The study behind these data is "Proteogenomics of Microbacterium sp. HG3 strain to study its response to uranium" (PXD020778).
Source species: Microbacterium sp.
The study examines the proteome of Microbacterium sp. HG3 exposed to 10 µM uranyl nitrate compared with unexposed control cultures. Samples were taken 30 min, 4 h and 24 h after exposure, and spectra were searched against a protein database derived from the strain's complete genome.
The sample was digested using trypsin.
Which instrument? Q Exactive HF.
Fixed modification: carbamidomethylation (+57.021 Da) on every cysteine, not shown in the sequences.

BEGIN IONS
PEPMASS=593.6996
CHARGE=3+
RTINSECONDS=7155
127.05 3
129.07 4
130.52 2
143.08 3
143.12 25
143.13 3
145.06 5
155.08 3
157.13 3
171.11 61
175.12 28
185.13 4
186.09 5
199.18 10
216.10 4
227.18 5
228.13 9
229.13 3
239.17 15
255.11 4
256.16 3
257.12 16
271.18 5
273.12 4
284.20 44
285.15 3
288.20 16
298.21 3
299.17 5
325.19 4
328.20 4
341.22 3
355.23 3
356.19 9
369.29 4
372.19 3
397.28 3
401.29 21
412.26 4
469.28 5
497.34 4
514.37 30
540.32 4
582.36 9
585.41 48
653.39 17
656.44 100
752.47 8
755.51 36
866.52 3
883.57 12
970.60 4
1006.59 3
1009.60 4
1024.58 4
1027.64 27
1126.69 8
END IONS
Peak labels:
m/z 656.44: y6
m/z 171.11: b2
m/z 585.41: y5
m/z 284.20: b3
m/z 755.51: y7
m/z 514.37: y4
m/z 175.12: y1
m/z 143.12: a2
m/z 401.29: y3
m/z 653.39: b8
m/z 288.20: y2
m/z 257.12: int GAGA
m/z 883.57: y8
m/z 199.18: int LL-CO
m/z 228.13: int QV
m/z 582.36: b7
m/z 752.47: b9
m/z 1126.69: y11
m/z 271.18: y2-NH3
m/z 186.09: int GAG
m/z 299.17: int QVA
m/z 145.06: int GS
m/z 227.18: int LL
m/z 129.07: int GA
m/z 970.60: y9
m/z 216.10: int SQ
m/z 369.29: a4
m/z 497.34: y4-NH3
m/z 255.11: int GSQ-H2O
m/z 1024.58: b12
m/z 185.13: int AL
m/z 273.12: int GSQ
m/z 157.13: int AL-CO
m/z 127.05: int GS-H2O
m/z 298.21: int ALL
m/z 397.28: b4
m/z 355.23: int ALLG
m/z 256.16: int AAL
m/z 372.19: int VGSQ
m/z 143.08: int AA
First choice: VALLGAGAVGSQVAALLLR 99%
Modified residues: none; Elemental formula: C80H143N23O22; Intensity explained: 85%; Backbone bonds with an ion: 15 of 18; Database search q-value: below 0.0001; Precursor neutral mass: 1778.077 Da; Stretches of unproven order: V1-A2, G5-G7